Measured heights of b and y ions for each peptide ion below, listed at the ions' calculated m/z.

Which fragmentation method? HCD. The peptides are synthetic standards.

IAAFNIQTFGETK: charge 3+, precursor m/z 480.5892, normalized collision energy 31
147.113	9	y1
185.128	71	b2
248.160	9	y2
256.166	47	b3
291.150	8	y5(2+)
341.674	2	y6(2+)
377.203	2	y3
403.234	18	b4
434.225	26	y4
517.277	100	b5
581.293	21	y5
630.361	20	b6
682.341	48	y6
810.399	14	y7
923.483	3	y8

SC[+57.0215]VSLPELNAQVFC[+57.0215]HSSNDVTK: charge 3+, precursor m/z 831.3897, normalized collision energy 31
147.113	27	y1
248.070	84	b2
248.160	15	y2
347.138	22	b3
347.229	8	y3
434.170	11	b4
462.256	9	y4
663.331	11	y6
750.363	22	y7
860.410	12	y15(2+)
887.422	14	y8
973.457	100	y17(2+)
1029.999	16	y18(2+)
1047.452	31	y9
1073.515	12	y19(2+)
1123.050	11	y20(2+)
1194.521	40	y10
1293.589	17	y11
1421.648	15	y12
1492.685	12	y13

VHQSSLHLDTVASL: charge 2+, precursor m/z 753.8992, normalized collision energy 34
110.071	28	Imm-H
132.102	11	y1
219.134	23	y2
237.135	100	b2
290.171	4	y3
365.193	22	b3
395.204	28	b7(2+)
451.746	10	b8(2+)
509.259	47	b9(2+)
539.257	2	b5
559.783	58	b10(2+)
609.317	11	b11(2+)
644.836	6	b12(2+)
652.341	11	b6
789.400	15	b7
855.457	3	y8
902.484	7	b8
1017.511	7	b9
1118.559	8	b10
1142.605	2	y11
1217.627	4	b11
1270.664	3	y12
1288.664	3	b12

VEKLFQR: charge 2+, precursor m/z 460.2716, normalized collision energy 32
175.119	13	y1
229.118	18	b2
282.169	1	y4(2+)
303.178	11	y2
346.216	37	y5(2+)
357.213	2	b3
410.737	13	y6(2+)
450.246	63	y3
470.297	7	b4
563.330	100	y4
617.366	1	b5
691.425	92	y5
820.468	33	y6